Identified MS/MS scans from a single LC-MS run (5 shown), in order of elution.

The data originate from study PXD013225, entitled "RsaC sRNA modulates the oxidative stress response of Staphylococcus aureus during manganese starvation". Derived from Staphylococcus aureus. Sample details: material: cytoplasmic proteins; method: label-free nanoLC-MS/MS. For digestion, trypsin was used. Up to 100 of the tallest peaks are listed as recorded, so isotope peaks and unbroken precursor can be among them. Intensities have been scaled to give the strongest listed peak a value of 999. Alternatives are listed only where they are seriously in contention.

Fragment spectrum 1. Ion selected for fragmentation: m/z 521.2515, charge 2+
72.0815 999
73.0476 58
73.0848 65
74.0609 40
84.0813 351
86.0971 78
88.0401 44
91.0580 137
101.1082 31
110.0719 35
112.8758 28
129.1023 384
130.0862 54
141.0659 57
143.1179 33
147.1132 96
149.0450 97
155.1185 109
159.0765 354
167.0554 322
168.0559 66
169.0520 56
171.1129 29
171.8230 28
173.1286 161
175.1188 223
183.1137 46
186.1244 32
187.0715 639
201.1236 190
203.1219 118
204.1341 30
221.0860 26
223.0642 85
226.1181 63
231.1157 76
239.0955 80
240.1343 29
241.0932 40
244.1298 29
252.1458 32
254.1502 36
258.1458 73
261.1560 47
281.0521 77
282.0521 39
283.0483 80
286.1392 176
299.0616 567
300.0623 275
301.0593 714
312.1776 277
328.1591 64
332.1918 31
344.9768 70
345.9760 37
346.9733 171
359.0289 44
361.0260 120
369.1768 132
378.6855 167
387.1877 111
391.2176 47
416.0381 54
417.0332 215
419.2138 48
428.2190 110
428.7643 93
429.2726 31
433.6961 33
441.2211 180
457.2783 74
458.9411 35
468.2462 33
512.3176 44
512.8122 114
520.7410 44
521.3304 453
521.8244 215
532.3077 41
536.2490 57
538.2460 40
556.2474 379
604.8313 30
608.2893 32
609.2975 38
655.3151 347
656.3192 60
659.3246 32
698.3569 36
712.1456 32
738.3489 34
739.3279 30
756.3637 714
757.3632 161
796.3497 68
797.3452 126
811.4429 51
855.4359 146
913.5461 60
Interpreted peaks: 72.0815 (immonium V), 756.3637 (y6), 187.0715 (b2), 556.2474 (y4), 159.0765 (a2), 655.3151 (y5), 312.1776 (y2), 175.1188 (y1), 201.1236 (internal-VT), 441.2211 (y3), 286.1392 (b3), 378.6855 (y6++), 757.3632 (y6 isotope), 173.1286 (internal-VT-CO), 855.4359 (y7), 369.1768 (b4-H2O), 387.1877 (b4), 428.2190 (y7++), 258.1458 (a3), 73.0848 (immonium V isotope), 328.1591 (y5++), 656.3192 (y5 isotope), 419.2138 (y7-H2O++), 183.1137 (internal-VT-H2O), 88.0401 (a1), 74.0609 (immonium T), 110.0719 (immonium H), 738.3489 (y6-H2O), 143.1179 (internal-AV-CO), 468.2462 (b5-H2O), 171.1129 (internal-AV)
Possible peptides: {"DAVTVDEHR": "99%"}
Matched intensity: 46%
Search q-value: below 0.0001

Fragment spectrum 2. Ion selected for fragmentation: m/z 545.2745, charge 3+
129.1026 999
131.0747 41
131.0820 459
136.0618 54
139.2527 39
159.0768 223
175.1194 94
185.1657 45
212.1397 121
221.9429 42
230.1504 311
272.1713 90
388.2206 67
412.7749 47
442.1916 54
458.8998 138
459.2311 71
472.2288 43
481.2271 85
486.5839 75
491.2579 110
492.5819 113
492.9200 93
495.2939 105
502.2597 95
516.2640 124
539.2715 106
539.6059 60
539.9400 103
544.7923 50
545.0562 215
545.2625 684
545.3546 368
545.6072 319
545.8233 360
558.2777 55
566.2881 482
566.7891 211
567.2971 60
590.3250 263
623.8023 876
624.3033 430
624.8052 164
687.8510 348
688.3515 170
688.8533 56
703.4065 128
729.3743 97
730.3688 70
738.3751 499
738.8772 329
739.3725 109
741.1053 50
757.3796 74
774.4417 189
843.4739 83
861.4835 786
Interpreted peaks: 623.8023 (y10++), 738.3751 (y12++), 566.2881 (y9++), 131.0820 (a2), 624.3033 (y10++ isotope), 687.8510 (y11++), 738.8772 (y12++ isotope), 159.0768 (b2), 566.7891 (y9++ isotope), 688.3515 (y11++ isotope), 624.8052 (y10++ 2nd isotope), 458.8998 (y11+++), 516.2640 (y13+++), 492.5819 (y12+++), 739.3725 (y12++ 2nd isotope), 539.2715 (precursor-H2O+++), 539.9400 (precursor-H2O+++ 2nd isotope), 729.3743 (y12-H2O++), 502.2597 (y8++), 175.1194 (y1), 492.9200 (y12+++ isotope), 272.1713 (y2), 757.3796 (y6-NH3), 459.2311 (y11+++ isotope), 388.2206 (b4), 539.6059 (precursor-H2O+++ isotope), 688.8533 (y11++ 2nd isotope), 472.2288 (b9-H2O++)
Possible peptides: {"SATKDQTQTMNRPR": "99%"}
Matched intensity: 50%
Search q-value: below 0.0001
Probably co-isolated: TKSALVTGASR/2 at m/z 545.82, with 230.1504 (b2), 491.2579 (y5), 590.3250 (y6), 703.4065 (y7), 861.4835 (y9)

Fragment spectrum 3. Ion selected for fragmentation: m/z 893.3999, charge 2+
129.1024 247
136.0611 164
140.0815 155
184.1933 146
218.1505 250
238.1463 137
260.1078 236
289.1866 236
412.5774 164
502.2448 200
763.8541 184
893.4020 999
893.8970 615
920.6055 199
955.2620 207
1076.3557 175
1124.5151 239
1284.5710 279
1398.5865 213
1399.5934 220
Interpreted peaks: 893.4020 (precursor++), 893.8970 (precursor++ isotope), 1284.5710 (y12), 218.1505 (y2), 129.1024 (y1-H2O), 1124.5151 (y11), 260.1078 (b2), 289.1866 (y3), 1399.5934 (y13 isotope), 1398.5865 (y13), 502.2448 (b4), 763.8541 (y14++)
Possible peptides: {"VC(+57.02)KNC(+57.02)GSYNGEEVAAK": "90%"}
Matched intensity: 74%
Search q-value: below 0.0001
From protein: Large ribosomal subunit protein bL32 (rpmF, P66209)

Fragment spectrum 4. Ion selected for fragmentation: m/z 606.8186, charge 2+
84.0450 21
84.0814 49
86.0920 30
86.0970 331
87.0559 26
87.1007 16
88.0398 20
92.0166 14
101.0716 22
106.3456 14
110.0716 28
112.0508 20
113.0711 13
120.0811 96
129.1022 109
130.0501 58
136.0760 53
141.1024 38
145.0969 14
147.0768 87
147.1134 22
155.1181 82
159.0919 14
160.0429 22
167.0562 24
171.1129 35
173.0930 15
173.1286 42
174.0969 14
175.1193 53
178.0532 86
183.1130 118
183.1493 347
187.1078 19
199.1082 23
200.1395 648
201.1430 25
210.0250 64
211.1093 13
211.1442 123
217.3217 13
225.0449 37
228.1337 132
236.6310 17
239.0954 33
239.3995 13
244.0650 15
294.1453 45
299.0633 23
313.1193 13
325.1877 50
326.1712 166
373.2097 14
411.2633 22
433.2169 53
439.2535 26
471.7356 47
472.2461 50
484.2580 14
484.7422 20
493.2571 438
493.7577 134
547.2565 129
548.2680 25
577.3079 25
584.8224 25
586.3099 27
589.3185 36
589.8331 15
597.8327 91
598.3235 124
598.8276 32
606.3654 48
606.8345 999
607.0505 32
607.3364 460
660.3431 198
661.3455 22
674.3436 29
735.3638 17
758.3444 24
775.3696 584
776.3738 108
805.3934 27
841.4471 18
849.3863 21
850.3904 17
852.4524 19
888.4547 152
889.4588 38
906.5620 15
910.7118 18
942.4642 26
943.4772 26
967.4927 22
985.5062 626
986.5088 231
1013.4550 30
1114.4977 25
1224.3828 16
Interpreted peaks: 200.1395 (a2), 985.5062 (y9), 775.3696 (y7), 493.2571 (y9++), 183.1493 (internal-LP-CO), 86.0970 (immonium L/I), 986.5088 (y9 isotope), 660.3431 (y6), 326.1712 (internal-PID), 888.4547 (y8), 493.7577 (y9++ isotope), 228.1337 (b2), 547.2565 (y5), 211.1442 (internal-LP), 776.3738 (y7 isotope), 433.2169 (y4), 175.1193 (y1), 325.1877 (b3), 889.4588 (y8 isotope), 87.0559 (a1), 439.2535 (internal-LPID), 201.1430 (a2 isotope), 758.3444 (y7-NH3), 967.4927 (y9-H2O), 661.3455 (y6 isotope), 88.0398 (immonium D), 484.7422 (y9-NH3++), 87.1007 (immonium L/I isotope), 211.1093 (b2-NH3)
Possible peptides: {"NLPIDINSNGR": "99%"}
Matched intensity: 55%
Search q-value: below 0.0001

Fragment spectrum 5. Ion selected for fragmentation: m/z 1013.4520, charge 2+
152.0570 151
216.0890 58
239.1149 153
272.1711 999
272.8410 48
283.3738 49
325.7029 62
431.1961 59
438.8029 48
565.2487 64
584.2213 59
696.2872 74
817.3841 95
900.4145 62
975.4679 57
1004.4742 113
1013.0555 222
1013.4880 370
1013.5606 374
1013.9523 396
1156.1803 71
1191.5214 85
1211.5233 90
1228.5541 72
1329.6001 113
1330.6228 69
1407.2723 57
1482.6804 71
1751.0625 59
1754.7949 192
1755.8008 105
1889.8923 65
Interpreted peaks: 239.1149 (b2), 1329.6001 (y11), 1211.5233 (y10-NH3), 696.2872 (y6), 1228.5541 (y10), 1330.6228 (b11), 565.2487 (y5), 584.2213 (b5)
Possible peptides: {"HTTDELTYQQLMDESSK": "90%"}
Matched intensity: 15%
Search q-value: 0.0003